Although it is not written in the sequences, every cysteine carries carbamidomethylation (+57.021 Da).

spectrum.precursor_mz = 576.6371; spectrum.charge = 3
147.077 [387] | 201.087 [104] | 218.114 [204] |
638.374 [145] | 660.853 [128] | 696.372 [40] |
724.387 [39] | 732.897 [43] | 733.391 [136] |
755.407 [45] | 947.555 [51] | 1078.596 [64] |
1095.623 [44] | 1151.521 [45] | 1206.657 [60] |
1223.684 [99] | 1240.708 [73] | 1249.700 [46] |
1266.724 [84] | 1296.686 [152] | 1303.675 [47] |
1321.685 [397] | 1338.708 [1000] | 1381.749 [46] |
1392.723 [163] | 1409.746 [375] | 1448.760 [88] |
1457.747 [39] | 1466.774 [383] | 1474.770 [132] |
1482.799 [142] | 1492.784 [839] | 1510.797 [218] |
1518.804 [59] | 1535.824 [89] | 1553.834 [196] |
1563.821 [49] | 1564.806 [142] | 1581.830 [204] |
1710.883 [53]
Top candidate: RLRPDRVAMQDATAQ
Confidence: confident, 99%
Modified residues: none
Theoretical neutral mass: 1726.8897 Da
Intensity explained: 77%
Bonds covered: 7 of 14
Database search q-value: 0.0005
Protein match: Probable aconitate hydratase, mitochondrial (aco-2, P34455)
Protein positions: 87-101
Neutral mass: 1726.889 Da
Fragment ions:
ion	m/z
y1	147.077
y2-NH3	201.087
y2	218.114
b5	638.374
b11-H2O(2+)	660.853
b12-H2O(2+)	696.372
b8-NH3	947.555
b9-NH3	1078.596
b9	1095.623
b10-NH3	1206.657
b10	1223.684
b11-NH3	1321.685
b11	1338.708
a12	1381.749
b12-NH3	1392.723
b12	1409.746
a13	1482.799
b13-H2O	1492.784
b13	1510.797
a14	1553.834
b14-H2O	1563.821
b14-NH3	1564.806
b14	1581.830

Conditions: organism=Caenorhabditis elegans. Protein cleavage by chymotrypsin.